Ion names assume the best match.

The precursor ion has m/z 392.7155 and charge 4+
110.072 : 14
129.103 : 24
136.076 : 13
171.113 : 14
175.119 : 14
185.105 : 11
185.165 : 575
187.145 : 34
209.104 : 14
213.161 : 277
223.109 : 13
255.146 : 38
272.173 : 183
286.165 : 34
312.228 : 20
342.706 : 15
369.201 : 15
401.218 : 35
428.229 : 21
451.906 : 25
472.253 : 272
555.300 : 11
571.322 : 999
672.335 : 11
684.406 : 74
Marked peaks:
m/z 175.119: y1
m/z 369.201: y3
m/z 185.105: y3(2+)
m/z 555.300: y5
m/z 428.229: y11(3+)
m/z 451.906: y12(3+)
m/z 187.145: a2
m/z 110.072: imm H
m/z 136.076: imm Y
First choice: TLAHALKYDSVHGR 90%
Precursor neutral mass: 1566.833 Da; Order taken from the database: T1-L2, H4-D9, S10-V11, H12-G13

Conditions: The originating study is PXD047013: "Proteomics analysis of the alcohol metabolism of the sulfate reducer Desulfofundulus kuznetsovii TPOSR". This sample is of Desulfofundulus sp. TPOSR origin. Recorded for this sample: strain: TPOSR (DSM 110707); genome: GCF_011393055.1; material: cells; treatment: lactate (20 mM) as electron donor; time: mid-exponential phase. Protease used: trypsin. Note that the data were acquired on Orbitrap Exploris 480 with HCD fragmentation.